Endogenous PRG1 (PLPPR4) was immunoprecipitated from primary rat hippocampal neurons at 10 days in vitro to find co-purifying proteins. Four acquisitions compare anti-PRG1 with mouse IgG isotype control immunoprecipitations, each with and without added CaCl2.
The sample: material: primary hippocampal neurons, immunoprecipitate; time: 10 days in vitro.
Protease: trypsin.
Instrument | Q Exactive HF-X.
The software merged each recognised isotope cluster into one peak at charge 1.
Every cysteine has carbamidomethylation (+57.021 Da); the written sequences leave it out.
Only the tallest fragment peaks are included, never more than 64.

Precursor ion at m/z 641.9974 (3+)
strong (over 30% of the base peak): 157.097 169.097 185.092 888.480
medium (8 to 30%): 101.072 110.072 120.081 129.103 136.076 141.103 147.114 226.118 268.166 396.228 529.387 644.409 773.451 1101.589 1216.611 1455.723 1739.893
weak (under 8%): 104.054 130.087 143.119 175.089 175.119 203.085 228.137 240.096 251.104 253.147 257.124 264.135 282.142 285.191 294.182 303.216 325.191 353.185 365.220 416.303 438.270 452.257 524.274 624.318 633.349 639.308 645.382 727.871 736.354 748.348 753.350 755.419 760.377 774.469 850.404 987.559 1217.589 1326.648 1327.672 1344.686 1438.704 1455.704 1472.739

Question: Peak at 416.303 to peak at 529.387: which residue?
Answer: gap=113.084; residue=leucine or isoleucine (L/I); residue mass=113.084

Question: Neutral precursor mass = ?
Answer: Mass (neutral) 1922.970 Da, computed as (m/z − 1.00728) × 3.

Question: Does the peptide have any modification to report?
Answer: Nope.

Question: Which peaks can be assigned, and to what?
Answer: immonium Q at 101.072; y1-H2O at 129.103; y1-NH3 at 130.087; PA-CO internal at 141.103; y1 at 147.114; a2 at 157.097; PA internal at 169.097; b2 at 185.092; VQ internal at 228.137; QQ internal at 257.124; b3-H2O at 264.135; PAV internal at 268.166; b3 at 282.142; y2 at 303.216; a4 at 325.191; b4 at 353.185; PPAV internal at 365.220; PAVQ internal at 396.228; y3 at 416.303; b5 at 452.257; y4 at 529.387; PAVQQD internal at 639.308; y5 at 644.409; y12-H2O++ at 727.871; y6 at 773.451; y7 at 888.480; y8 at 987.559; y9 at 1101.589; y10 at 1216.611; y11-H2O at 1326.648; y11-NH3 at 1327.672; y11 at 1344.686; y12-NH3 at 1455.704; y12 at 1472.739; y15 at 1739.893

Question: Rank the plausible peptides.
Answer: SPPAVQQDNVDEDLIRK
Estimated probability: 99%

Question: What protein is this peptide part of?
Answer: Ubiquitin-like modifier-activating enzyme 1 (Uba1, Q5U300), residues 369 to 385.

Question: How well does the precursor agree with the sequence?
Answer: Calculated m/z 641.9972 implies an error of +0.3 ppm.

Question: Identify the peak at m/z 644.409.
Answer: The ion at m/z 644.409 is y5, corresponding to the last 5 residues (DLIRK), charge 1+.